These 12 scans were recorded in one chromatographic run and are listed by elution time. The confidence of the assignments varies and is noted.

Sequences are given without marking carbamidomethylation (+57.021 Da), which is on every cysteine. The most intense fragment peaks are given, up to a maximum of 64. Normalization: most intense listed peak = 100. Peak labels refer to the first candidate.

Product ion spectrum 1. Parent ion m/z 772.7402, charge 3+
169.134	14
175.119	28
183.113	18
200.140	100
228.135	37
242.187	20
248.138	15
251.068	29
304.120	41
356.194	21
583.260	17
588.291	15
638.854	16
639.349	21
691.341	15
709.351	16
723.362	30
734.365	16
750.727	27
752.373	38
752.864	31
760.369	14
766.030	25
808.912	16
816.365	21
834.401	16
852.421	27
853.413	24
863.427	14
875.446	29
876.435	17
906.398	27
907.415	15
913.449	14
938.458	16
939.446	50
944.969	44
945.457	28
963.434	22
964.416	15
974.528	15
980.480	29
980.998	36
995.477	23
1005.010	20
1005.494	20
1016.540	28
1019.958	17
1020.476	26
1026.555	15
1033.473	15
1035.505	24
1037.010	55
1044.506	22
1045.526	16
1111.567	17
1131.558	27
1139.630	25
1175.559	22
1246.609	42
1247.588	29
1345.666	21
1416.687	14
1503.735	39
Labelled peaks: 1037.010 [y19^2+], 939.446 [y9], 723.362 [y7], 875.446 [b16^2+], 1139.630 [b10], 1175.559 [y11], 1005.010 [y19-CH4SO^2+], 242.187 [b2], 1111.567 [y11-CH4SO], 638.854 [b11^2+], 588.291 [y11^2+], 1026.555 [b9]
Best hit: IKADKENNILHVTDTGIGM(+15.99)TK picked at isotope +2 (prob. 0.75); else another sequence or form (prob. 0.25)

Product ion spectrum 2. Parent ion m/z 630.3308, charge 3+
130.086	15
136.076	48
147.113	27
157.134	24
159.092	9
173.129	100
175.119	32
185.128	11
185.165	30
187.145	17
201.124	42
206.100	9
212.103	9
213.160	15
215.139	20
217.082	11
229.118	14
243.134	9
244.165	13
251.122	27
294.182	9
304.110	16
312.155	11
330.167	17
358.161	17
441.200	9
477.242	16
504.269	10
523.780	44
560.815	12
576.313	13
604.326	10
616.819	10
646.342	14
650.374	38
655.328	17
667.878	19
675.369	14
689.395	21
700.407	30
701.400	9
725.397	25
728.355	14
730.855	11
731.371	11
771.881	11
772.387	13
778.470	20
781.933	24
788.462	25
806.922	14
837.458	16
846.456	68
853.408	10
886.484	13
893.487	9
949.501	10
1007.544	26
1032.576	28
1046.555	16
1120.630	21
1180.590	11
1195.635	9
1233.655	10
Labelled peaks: 147.113 [y1], 788.462 [y8], 130.086 [y1-NH3], 675.369 [y7], 604.326 [y6]
Best hit: TMKEEEVPGVIAAVDATK picked at isotope +1 (prob. 0.60); else another sequence or form (prob. 0.40)

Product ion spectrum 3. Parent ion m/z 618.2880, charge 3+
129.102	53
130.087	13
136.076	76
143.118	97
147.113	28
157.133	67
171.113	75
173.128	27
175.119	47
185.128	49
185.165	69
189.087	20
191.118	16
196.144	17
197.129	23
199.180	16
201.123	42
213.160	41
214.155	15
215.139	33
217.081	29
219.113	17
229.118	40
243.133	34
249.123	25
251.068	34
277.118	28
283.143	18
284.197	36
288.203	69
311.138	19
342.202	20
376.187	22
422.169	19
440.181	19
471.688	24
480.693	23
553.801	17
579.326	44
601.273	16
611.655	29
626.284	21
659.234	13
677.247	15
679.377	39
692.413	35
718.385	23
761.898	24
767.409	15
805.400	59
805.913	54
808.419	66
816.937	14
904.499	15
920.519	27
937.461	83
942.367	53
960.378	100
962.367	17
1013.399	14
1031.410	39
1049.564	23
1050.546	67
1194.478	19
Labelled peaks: 960.378 [y7], 143.118 [a2], 136.076 [Y immonium], 171.113 [b2], 129.102 [y1-H2O], 1031.410 [y8], 284.197 [b3], 147.113 [y1], 480.693 [y7^2+], 376.187 [internal-VEF], 342.202 [internal-LVE], 1194.478 [y9], 422.169 [internal-EFY-H2O], 440.181 [internal-EFY], 677.247 [y5], 130.087 [y1-NH3]
Best hit: AVLVEFYAPWCGH(+15.99)CK (prob. 0.65); else AVLVEFYAPW(+15.99)CGHCK (prob. 0.05); else another sequence or form (prob. 0.30)

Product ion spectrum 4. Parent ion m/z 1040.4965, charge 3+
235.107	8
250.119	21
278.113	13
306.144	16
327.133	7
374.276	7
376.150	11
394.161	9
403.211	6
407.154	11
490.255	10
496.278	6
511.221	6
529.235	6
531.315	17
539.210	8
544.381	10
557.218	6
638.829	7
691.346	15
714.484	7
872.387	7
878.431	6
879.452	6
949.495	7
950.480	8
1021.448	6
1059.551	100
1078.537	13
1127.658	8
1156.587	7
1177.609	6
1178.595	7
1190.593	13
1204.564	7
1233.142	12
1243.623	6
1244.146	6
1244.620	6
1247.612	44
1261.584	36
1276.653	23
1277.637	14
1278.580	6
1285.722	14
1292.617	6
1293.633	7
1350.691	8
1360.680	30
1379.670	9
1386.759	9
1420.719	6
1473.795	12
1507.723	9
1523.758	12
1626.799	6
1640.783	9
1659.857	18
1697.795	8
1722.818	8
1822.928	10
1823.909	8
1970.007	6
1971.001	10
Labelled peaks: 250.119 [a2], 1659.857 [y16], 1285.722 [y12], 278.113 [b2], 1233.142 [y23^2+], 1473.795 [y14], 407.154 [b3], 1822.928 [y17], 1971.001 [y18 iso1], 544.381 [y5], 1386.759 [y13], 1127.658 [y10], 374.276 [y3], 714.484 [y7], 1970.007 [y18], 511.221 [internal-AEFY], 496.278 [internal-PVVAE], 1021.448 [b9]
Best hit: NYEM(+15.99)TPVVAEFYGESTGTSYYAVAVVKK (prob. 0.75); else another sequence or form (prob. 0.25)

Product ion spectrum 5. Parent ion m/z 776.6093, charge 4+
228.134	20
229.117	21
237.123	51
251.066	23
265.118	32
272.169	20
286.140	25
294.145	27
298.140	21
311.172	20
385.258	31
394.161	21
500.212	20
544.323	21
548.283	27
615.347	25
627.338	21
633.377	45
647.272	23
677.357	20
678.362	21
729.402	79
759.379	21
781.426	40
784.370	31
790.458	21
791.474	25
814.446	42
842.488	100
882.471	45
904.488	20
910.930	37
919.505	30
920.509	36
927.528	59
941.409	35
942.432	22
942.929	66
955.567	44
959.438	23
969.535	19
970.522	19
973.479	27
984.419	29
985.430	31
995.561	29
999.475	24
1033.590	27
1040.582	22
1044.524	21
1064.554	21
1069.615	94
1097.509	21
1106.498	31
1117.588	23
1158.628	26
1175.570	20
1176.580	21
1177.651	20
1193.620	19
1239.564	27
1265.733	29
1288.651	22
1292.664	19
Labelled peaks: 942.929 [y17^2+], 910.930 [y17-CH4SO^2+], 941.409 [b9-H2O], 784.370 [y14^2+], 1106.498 [b10], 1239.564 [y10], 294.145 [y2], 973.479 [y8], 999.475 [y18^2+], 959.438 [b9], 1288.651 [y11-CH4SO], 298.140 [b3], 1176.580 [y10-CH4SO iso1], 1175.570 [y10-CH4SO], 500.212 [b5]
Best hit: APEAMFQPSFLGMESAGIHETTYNSIM(+15.99)K (prob. 0.90)

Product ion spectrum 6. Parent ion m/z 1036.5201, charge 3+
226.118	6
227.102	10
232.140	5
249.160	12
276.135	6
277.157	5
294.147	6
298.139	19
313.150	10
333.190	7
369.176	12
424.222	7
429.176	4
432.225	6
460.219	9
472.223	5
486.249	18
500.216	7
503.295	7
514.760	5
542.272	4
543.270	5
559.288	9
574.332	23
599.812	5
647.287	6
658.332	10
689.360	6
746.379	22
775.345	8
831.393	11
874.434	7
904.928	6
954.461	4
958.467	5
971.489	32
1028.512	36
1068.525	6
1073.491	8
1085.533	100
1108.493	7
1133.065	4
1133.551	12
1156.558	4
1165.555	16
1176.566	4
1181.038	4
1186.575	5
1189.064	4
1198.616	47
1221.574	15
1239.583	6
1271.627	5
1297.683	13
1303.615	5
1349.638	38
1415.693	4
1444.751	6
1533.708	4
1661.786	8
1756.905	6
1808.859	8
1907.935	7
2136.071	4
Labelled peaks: 1085.533 [y12], 1198.616 [y13], 1349.638 [b11], 1028.512 [y11], 971.489 [y10], 574.332 [y6], 746.379 [y8], 486.249 [y10^2+], 1221.574 [b10], 1297.683 [y14], 249.160 [a2], 831.393 [b15^2+], 313.150 [internal-QPS], 559.288 [internal-PSGAFV], 460.219 [internal-PSGAF], 1661.786 [b15], 1808.859 [b16], 503.295 [y5], 333.190 [y3], 1108.493 [b9], 874.434 [y9], 689.360 [y7], 904.928 [b16^2+], 276.135 [internal-GAF], 1756.905 [y19], 226.118 [internal-QP], 1444.751 [y15], 599.812 [y13^2+], 514.760 [y11^2+], 232.140 [y2], 543.270 [y12^2+], 277.157 [b2], 954.461 [b17^2+], 542.272 [internal-YHLQ], 1533.708 [b13]
Best hit: YLDDSTIYHLQPSGAFVIGGPQGDAGLTGR picked at isotope +2 (prob. 0.99)

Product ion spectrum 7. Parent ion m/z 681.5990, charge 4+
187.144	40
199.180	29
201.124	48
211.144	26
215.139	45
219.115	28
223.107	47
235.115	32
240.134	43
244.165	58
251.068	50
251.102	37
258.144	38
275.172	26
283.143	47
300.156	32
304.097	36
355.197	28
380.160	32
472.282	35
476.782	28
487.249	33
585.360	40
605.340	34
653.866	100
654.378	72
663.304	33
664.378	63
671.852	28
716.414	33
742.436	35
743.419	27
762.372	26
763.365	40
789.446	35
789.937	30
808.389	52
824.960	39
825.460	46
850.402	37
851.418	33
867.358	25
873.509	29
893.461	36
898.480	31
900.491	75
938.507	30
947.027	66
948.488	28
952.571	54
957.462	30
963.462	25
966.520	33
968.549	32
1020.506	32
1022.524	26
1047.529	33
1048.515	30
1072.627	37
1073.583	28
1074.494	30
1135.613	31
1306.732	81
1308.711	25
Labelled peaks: 653.866 [y12^2+], 1306.732 [y12], 947.027 [y18^2+], 201.124 [y4-NH3^2+], 223.107 [a2], 825.460 [y16^2+ iso1], 585.360 [y6-NH3], 824.960 [y16^2+], 1072.627 [y10], 251.102 [b2], 472.282 [y5-NH3], 789.446 [y15^2+], 605.340 [y11^2+], 380.160 [b3-H2O], 898.480 [y17^2+], 938.507 [y18-NH3^2+]
Best hit: YSFYDGPPFATGLPHYGHILAGTIK picked at isotope +1 (prob. 0.90)

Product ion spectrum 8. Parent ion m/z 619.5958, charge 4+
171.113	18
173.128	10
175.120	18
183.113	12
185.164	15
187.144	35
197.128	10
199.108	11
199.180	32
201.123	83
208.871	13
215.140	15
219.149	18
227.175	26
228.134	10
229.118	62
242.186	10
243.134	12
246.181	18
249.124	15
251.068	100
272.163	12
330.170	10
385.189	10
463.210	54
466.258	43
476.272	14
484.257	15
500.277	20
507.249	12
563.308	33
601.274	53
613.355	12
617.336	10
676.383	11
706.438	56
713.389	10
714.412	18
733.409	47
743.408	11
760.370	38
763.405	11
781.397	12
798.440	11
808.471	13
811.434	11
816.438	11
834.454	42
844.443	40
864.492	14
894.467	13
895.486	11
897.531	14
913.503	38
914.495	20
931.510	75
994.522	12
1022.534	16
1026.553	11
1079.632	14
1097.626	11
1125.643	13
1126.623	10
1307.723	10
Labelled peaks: 201.123 [a2], 931.510 [y9], 229.118 [b2], 733.409 [y7], 466.258 [y9^2+], 834.454 [y8], 913.503 [y9-H2O], 563.308 [y5], 914.495 [y9-NH3], 500.277 [b5], 246.181 [y2], 484.257 [internal-PGMVV], 476.272 [y4], 1125.643 [b11], 613.355 [b6], 816.438 [y8-H2O], 676.383 [y6], 1026.553 [b10], 385.189 [internal-PGMV], 1307.723 [b13-H2O], 330.170 [b3]
Best hit: VETGILKPGMVVTFAPTGLSTEVK picked at isotope +1 (prob. 0.99)

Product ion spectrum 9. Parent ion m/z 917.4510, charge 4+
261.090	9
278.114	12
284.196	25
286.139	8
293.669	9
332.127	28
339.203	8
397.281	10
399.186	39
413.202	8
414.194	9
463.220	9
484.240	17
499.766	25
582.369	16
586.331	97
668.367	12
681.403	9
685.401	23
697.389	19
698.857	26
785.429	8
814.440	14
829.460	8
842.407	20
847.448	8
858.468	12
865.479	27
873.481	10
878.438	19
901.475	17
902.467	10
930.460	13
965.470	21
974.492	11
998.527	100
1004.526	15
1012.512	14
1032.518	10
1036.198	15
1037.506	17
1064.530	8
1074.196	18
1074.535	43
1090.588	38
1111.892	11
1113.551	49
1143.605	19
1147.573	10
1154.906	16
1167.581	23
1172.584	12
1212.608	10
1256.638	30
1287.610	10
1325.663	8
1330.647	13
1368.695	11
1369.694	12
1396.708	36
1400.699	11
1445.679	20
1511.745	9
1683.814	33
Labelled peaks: 1074.535 [y30^3+ iso1], 1683.814 [y15], 1256.638 [y23^2+], 332.127 [b3], 842.407 [y15^2+], 1074.196 [y30^3+], 484.240 [y4], 1037.506 [y19^2+], 1154.906 [y32^3+], 930.460 [y8], 668.367 [y6], 1172.584 [y10], 974.492 [y27^3+], 1400.699 [y12], 1368.695 [y25^2+], 1111.892 [y31^3+], 1287.610 [y11], 1511.745 [y13-H2O]
Best hit: AMELDALANSHPIEVPVGHPGEIDEIFDAISYSK picked at isotope +2 (prob. 0.70); else AMELDALAN(+0.98)SHPIEVPVGHPGEIDEIFDAISYSK picked at isotope +1 (prob. 0.20)

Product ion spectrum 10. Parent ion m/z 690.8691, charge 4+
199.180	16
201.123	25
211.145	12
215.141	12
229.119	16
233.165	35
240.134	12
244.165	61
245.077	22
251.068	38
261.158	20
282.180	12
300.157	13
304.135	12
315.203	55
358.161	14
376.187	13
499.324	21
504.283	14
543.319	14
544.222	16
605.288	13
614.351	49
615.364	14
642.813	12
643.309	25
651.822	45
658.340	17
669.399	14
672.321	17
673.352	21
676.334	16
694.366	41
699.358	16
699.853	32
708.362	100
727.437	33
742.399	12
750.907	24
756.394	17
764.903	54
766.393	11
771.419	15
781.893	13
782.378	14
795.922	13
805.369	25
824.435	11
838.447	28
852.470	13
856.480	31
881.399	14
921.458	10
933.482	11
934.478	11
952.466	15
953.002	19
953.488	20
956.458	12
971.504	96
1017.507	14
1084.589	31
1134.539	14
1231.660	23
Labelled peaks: 708.362 [b13^2+], 971.504 [y9], 244.165 [y2], 315.203 [y3], 764.903 [b14^2+], 614.351 [y6], 651.822 [b12^2+], 233.165 [internal-IF-CO], 727.437 [y7], 699.853 [b13-NH3^2+], 1084.589 [y10], 856.480 [y8], 838.447 [b15^2+], 805.369 [b7], 643.309 [b12-NH3^2+], 201.123 [internal-ID-CO], 1231.660 [y11], 245.077 [internal-DE], 499.324 [y5], 261.158 [internal-IF], 953.488 [y9-H2O], 756.394 [b14-NH3^2+], 229.119 [internal-ID], 676.334 [b6], 699.358 [b13-H2O^2+], 358.161 [internal-IDE], 1134.539 [b10], 605.288 [b5], 376.187 [internal-FID], 300.157 [internal-IDA], 282.180 [internal-PAI], 642.813 [b12-H2O^2+]
Best hit: KAFEEAEKNSPAIIFIDEIDAIAPK picked at isotope +1 (prob. 0.99)

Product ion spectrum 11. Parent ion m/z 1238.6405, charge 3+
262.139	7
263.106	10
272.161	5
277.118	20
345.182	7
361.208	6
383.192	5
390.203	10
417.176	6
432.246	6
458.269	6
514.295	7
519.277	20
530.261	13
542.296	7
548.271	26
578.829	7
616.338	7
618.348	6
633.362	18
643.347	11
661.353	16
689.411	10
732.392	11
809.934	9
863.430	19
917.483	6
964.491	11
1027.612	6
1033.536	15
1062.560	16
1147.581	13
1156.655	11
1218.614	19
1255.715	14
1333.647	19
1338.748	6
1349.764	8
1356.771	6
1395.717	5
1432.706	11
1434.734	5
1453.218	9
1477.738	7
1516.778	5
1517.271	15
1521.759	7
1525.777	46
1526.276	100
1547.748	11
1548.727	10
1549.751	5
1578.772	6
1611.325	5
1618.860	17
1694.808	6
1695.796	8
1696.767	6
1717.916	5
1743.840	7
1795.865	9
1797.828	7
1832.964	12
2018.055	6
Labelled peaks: 548.271 [b5], 519.277 [y5], 277.118 [b2], 863.430 [y8], 1333.647 [y13], 1218.614 [y12], 633.362 [a6], 661.353 [b6], 1033.536 [y10], 530.261 [b5-H2O], 1147.581 [y11], 732.392 [y7], 643.347 [b6-H2O], 1547.748 [y15], 1432.706 [y14], 390.203 [b3], 1795.865 [y17], 262.139 [y2], 1694.808 [y16], 432.246 [y4], 618.348 [y6], 361.208 [y3], 272.161 [internal-LTG]
Best hit: FELTGIP(+15.99)PAPRGVPQIEVTFDVDANGIMNVSAVDK picked at isotope +1 (prob. 0.25); else FELTGIPP(+15.99)APRGVPQIEVTFDVDANGIMNVSAVDK picked at isotope +1 (prob. 0.25); else FELTGIPPAP(+15.99)RGVPQIEVTFDVDANGIMNVSAVDK picked at isotope +1 (prob. 0.25); else FELTGIPPAPRGVP(+15.99)QIEVTFDVDANGIMNVSAVDK picked at isotope +1 (prob. 0.20)

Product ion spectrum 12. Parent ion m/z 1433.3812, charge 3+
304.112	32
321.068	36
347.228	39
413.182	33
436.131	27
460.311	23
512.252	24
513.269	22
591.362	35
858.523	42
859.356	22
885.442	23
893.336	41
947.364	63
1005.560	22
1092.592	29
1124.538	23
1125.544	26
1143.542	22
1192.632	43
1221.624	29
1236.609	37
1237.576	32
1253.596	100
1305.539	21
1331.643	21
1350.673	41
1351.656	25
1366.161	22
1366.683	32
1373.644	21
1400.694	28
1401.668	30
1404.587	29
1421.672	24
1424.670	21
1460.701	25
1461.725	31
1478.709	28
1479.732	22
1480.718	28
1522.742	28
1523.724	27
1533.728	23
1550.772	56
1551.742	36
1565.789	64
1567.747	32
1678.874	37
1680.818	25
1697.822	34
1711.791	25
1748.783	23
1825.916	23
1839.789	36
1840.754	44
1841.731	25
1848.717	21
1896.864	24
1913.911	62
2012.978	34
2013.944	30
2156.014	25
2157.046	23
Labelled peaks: 1253.596 [b10], 1565.789 [y14], 1913.911 [b16], 1550.772 [b13], 858.523 [y8], 1350.673 [b11], 347.228 [y3], 1678.874 [y15], 591.362 [y5], 1697.822 [b14], 2012.978 [b17], 1461.725 [y13-NH3], 1092.592 [y10], 1400.694 [b24-H2O^2+], 1125.544 [b9 iso1], 1680.818 [b14-NH3], 1896.864 [b16-NH3], 1124.538 [b9], 460.311 [y4], 1533.728 [b13-NH3], 1825.916 [y16], 1366.161 [b23^2+], 513.269 [b4], 1005.560 [y9]
Best hit: QLDRPGYFFEPTVFTDVKDNTFLSQEESFGPIMIISK picked at isotope +2 (prob. 0.60); else QLDRPGYFFEPTVFTDVKDN(+0.98)TFLSQEESFGPIMIISK picked at isotope +1 (prob. 0.30)

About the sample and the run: Organism of origin: Pocillopora acuta. Recorded for this sample: material: whole larvae (pool of 10); time: planula larva. Digested with trypsin. How were the spectra acquired? On Q Exactive HF, using HCD.